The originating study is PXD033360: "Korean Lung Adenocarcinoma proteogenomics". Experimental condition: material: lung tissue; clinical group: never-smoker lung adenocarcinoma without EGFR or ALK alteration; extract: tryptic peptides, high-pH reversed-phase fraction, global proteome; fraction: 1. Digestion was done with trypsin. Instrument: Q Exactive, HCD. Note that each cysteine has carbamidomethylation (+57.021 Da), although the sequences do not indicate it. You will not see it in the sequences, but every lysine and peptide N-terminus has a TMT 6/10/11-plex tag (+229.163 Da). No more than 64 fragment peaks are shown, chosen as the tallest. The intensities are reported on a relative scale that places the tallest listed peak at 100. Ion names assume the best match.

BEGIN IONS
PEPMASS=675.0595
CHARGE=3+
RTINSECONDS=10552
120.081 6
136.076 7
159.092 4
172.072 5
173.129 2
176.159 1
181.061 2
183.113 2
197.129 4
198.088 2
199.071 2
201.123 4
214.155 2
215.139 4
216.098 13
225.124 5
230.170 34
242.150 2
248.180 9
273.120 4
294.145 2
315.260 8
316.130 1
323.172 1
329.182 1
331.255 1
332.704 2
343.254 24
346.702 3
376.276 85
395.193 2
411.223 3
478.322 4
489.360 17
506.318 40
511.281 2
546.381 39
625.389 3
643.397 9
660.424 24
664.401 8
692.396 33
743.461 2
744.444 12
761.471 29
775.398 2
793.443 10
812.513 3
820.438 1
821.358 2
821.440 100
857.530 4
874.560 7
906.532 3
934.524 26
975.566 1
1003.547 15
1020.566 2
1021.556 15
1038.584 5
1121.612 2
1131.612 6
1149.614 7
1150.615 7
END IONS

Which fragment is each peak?
m/z 376.276: y1 +K
m/z 489.360: y2 +I
m/z 546.381: y3 +G
m/z 660.424: y4 +N
m/z 761.471: y5 +T
m/z 874.560: y6 +L
m/z 343.254: b1 +L
m/z 506.318: b2 +Y
m/z 692.396: b3 +W
m/z 821.440: b4 +E
m/z 934.524: b5 +L
m/z 1021.556: b6 +S
m/z 1149.614: b7 +Q
m/z 643.397: y4-NH3
m/z 743.461: y5-H2O
m/z 744.444: y5-NH3
m/z 857.530: y6-NH3
m/z 1003.547: b6-H2O
m/z 1131.612: b7-H2O
m/z 315.260: a1
m/z 478.322: a2
m/z 664.401: a3
m/z 793.443: a4
m/z 906.532: a5
m/z 1121.612: a7
m/z 172.072: NG internal
m/z 173.129: LS-CO internal
m/z 183.113: LS-H2O internal
m/z 197.129: LT-H2O internal
m/z 198.088: SQ-H2O internal
m/z 201.123: LS internal
m/z 214.155: QL-CO internal
m/z 215.139: LT internal
m/z 216.098: SQ internal
m/z 242.150: QL internal
m/z 273.120: TNG internal
m/z 316.130: WE internal
m/z 329.182: LSQ internal
m/z 136.076: Imm-Y
m/z 159.092: Imm-W
m/z 230.170: cleaved tag
m/z 1150.615: b7 13C

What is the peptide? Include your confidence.
LYWELSQLTNGIK
Reliability: 99%

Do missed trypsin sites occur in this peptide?
Zero.

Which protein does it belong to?
Mucin-16 (MUC16, Q8WXI7), residues 12476 to 12488.